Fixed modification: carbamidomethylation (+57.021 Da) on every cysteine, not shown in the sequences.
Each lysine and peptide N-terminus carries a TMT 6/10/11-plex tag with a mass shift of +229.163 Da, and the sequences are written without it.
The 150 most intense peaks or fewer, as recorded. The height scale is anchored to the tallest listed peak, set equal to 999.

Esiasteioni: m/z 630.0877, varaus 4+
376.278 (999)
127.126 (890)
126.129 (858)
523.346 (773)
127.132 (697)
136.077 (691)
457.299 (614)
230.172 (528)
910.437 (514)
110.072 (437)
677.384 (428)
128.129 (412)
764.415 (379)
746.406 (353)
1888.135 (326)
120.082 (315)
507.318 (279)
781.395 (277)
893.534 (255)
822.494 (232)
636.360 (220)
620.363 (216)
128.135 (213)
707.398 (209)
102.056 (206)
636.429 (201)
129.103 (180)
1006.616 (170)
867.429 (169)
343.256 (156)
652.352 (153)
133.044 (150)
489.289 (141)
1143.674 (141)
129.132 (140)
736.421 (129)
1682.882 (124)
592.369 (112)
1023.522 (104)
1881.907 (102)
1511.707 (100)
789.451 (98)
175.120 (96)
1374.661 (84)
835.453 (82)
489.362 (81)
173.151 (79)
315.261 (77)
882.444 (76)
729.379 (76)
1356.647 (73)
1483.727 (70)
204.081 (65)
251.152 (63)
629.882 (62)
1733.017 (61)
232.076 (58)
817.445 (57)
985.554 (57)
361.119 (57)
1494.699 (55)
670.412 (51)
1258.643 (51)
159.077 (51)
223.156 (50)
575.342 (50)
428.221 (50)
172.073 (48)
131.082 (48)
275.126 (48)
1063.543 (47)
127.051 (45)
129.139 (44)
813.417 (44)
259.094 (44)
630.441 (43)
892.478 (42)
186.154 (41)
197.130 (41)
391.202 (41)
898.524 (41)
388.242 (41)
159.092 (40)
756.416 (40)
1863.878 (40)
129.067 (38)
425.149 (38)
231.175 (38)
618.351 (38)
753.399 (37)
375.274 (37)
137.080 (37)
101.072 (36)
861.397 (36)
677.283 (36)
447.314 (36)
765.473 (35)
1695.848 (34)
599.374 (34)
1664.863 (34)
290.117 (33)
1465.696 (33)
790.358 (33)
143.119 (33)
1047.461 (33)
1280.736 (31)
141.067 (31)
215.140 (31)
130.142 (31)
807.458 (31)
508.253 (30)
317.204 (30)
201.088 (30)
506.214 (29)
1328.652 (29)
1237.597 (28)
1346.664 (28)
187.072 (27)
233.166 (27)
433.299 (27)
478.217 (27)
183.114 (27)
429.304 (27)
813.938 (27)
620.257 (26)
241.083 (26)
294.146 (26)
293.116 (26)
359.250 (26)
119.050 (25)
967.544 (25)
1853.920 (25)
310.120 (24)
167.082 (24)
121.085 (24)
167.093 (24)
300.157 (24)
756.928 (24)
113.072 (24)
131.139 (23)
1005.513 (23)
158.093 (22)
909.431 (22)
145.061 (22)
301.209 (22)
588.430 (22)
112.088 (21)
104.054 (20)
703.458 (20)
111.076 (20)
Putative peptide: LNYGSAGNGSSHHLAGELFK
Assignment confidence: confident
Theoretical neutral mass: 2516.3178 Da
Share of listed intensity explained: 69%
Cleavages seen: 18 of 19
Protein match: Probable extra-cytoplasmic solute receptor (H16_A2980, Q0K7G5)
Residues: 167-186
Protein's organism: Cupriavidus necator
Precursor neutral mass: 2516.322 Da
Stretches of unproven order: none
Identified fragments:
AG-CO internal	101.072
E immonium	102.056
H immonium	110.072
H immonium isotope	111.076
F immonium	120.082
F immonium isotope	121.085
reporter	126.129
GS-H2O internal	127.051
reporter	127.126
reporter	127.132
reporter	128.129
reporter	128.135
AG internal	129.067
reporter	129.132
reporter	129.139
reporter	130.142
SA-CO internal	131.082
reporter	131.139
Y immonium	136.077
Y immonium isotope	137.080
SA-H2O internal	141.067
GS internal	145.061
SA internal	159.077
GN internal	172.073
GE internal	187.072
HL-CO internal	223.156
whole tag	230.172
whole tag isotope	231.175
HL internal	251.152
HH internal	275.126
GEL internal	300.157
a1+	315.261
b1+	343.256
y1-NH3+	359.250
y1+	376.278
a2+	429.304
b2+	457.299
y2+	523.346
a3+	592.369
b3+	620.363
y3+	636.429
b4+	677.384
a5+	736.421
b5-H2O+	746.406
y12++	756.416
b5+	764.415
y4+	765.473
a6+	807.458
b6-H2O+	817.445
y5+	822.494
b6+	835.453
b7+	892.478
y6+	893.534
y7+	1006.616
b9+	1063.543
y8+	1143.674
b11+	1237.597
y9+	1280.736
a12+	1346.664
b12-H2O+	1356.647
b12+	1374.661
b13-NH3+	1494.699
y14-H2O+	1664.863
y14+	1682.882
b15+	1695.848
a17+	1853.920
b17+	1881.907

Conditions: In terms of species, the sample is from Cupriavidus necator H16. Conditions of this sample: strain: H16; material: cells. Protein cleavage by trypsin. The instrument used was Q Exactive. The software merged each recognised isotope cluster into one peak at charge 1.